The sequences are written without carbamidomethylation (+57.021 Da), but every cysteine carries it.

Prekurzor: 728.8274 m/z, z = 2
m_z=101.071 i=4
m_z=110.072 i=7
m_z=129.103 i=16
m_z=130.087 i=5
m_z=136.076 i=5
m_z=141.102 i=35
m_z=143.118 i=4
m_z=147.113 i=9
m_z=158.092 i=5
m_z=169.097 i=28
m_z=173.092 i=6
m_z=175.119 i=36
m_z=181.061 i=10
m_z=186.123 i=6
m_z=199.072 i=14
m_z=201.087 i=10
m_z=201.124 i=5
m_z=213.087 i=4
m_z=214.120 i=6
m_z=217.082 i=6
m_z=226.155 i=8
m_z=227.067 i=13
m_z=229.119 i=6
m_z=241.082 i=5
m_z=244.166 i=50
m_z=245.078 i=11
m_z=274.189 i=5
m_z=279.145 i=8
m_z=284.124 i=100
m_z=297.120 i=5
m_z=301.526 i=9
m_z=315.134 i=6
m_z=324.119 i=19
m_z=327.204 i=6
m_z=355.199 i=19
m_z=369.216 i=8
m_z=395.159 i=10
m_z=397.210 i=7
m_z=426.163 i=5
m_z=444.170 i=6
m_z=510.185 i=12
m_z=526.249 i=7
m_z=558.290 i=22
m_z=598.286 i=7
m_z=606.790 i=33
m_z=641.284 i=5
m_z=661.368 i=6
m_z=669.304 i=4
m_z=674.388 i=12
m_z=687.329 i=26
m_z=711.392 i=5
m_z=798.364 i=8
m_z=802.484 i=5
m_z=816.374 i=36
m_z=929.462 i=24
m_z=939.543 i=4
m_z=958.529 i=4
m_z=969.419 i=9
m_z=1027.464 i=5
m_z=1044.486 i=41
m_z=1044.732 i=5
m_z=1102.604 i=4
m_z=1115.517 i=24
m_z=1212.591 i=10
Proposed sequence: EDPADLEEGQEPK
Estimated probability: 99%
Other candidates: none close
Modified residues: none
Chemical formula: C60H93N15O27
Mass error: +2.5 ppm
Share of listed intensity explained: 73%
Bonds covered: 9 of 12
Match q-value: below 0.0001
Precursor neutral mass: 1455.640 Da
Order not shown by the fragments: E1-D2, G9-E11
Fragment ions:
y1	147.113
y2	244.166
y5	558.290
y6	687.329
y7	816.374
y8	929.462
y9	1044.486
y10	1115.517
y11	1212.591
y11++	606.790
b2	245.078
b6	641.284
y1-H2O	129.103
y1-NH3	130.087
y2-H2O	226.155
y3-H2O	355.199
y7-H2O	798.364
y9-NH3	1027.464
y11-NH3++	598.286
b2-H2O	227.067
b3-H2O	324.119
b4-H2O	395.159
b5-H2O	510.185
a2	217.082
int PA-CO	141.102
int PA	169.097
int DL-CO	201.124
int DP	213.087
int DL	229.119
int DPA	284.124
int PADL	397.210
int PADLE	526.249
Q immonium	101.071

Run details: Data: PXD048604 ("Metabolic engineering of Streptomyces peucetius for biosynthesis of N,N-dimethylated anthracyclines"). The biological material was derived from Streptomyces peucetius subsp. caesius. Digestion: trypsin. Fragment spectra were generated by HCD and measured on Q Exactive HF.